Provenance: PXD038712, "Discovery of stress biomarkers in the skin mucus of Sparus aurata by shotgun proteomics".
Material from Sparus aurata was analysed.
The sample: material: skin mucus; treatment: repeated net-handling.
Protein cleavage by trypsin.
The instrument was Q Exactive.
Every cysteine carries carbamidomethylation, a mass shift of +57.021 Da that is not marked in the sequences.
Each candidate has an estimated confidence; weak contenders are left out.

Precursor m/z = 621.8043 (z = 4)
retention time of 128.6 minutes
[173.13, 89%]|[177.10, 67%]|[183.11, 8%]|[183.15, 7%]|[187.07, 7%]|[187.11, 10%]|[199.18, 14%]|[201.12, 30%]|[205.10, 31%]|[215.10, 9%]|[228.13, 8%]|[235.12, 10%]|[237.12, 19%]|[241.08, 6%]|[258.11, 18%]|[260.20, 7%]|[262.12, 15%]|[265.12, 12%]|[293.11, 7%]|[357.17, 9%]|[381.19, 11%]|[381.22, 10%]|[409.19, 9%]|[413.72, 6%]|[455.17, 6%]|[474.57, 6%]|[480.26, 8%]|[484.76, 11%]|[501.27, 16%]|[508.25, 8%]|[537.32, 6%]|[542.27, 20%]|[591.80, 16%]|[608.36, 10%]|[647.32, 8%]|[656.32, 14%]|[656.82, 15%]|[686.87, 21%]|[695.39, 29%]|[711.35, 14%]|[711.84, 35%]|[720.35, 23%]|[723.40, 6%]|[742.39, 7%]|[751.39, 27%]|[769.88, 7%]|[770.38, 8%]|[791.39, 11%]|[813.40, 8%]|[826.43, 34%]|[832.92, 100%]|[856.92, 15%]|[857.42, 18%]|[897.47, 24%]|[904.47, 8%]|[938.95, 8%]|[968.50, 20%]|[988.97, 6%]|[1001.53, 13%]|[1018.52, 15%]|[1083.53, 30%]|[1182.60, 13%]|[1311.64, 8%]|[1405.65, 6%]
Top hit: GFGFVTYSSVQEVDAAMSARPHK [99%]
PTMs: none; Monoisotopic mass: 2483.1903 Da; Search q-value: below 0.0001; From protein: Heterogeneous nuclear ribonucleoprotein A1b (HNRNPA1L2, A0A671X7L2); Residues: 55-77; Residues the ladder does not order: G1-F2, T6-Y7, P21-K23
Peak assignments:
[173.13, 89%] "int. VT-CO"|[177.10, 67%] "a2"|[183.11, 8%] "int. VT-H2O"|[183.15, 7%] "?"|[187.07, 7%] "int. DA"|[187.11, 10%] "int. SV"|[199.18, 14%] "?"|[201.12, 30%] "int. VT"|[205.10, 31%] "b2"|[215.10, 9%] "int. VD"|[228.13, 8%] "int. VQ"|[235.12, 10%] "int. PH"|[237.12, 19%] "int. TY-CO"|[241.08, 6%] "?"|[258.11, 18%] "int. QE"|[260.20, 7%] "?"|[262.12, 15%] "b3"|[265.12, 12%] "int. TY"|[293.11, 7%] "?"|[357.17, 9%] "int. VQE"|[381.19, 11%] "a4"|[381.22, 10%] "y3"|[409.19, 9%] "b4"|[413.72, 6%] "y7++"|[455.17, 6%] "?"|[474.57, 6%] "?"|[480.26, 8%] "a5"|[484.76, 11%] "y9++"|[501.27, 16%] "?"|[508.25, 8%] "b5"|[537.32, 6%] "y4"|[542.27, 20%] "y10++"|[591.80, 16%] "y11++"|[608.36, 10%] "y5"|[647.32, 8%] "y12-H2O++"|[656.32, 14%] "y12++"|[656.82, 15%] "y12++ 13C"|[686.87, 21%] "?"|[695.39, 29%] "y6"|[711.35, 14%] "y13-H2O++"|[711.84, 35%] "y13-NH3++"|[720.35, 23%] "y13++"|[723.40, 6%] "?"|[742.39, 7%] "?"|[751.39, 27%] "?"|[769.88, 7%] "y14++"|[770.38, 8%] "y14++ 13C"|[791.39, 11%] "?"|[813.40, 8%] "y15++"|[826.43, 34%] "y7"|[832.92, 100%] "?"|[856.92, 15%] "y16++"|[857.42, 18%] "y16++ 13C"|[897.47, 24%] "y8"|[904.47, 8%] "?"|[938.95, 8%] "?"|[968.50, 20%] "y9"|[988.97, 6%] "y18++"|[1001.53, 13%] "?"|[1018.52, 15%] "?"|[1083.53, 30%] "y10"|[1182.60, 13%] "y11"|[1311.64, 8%] "y12"|[1405.65, 6%] "?"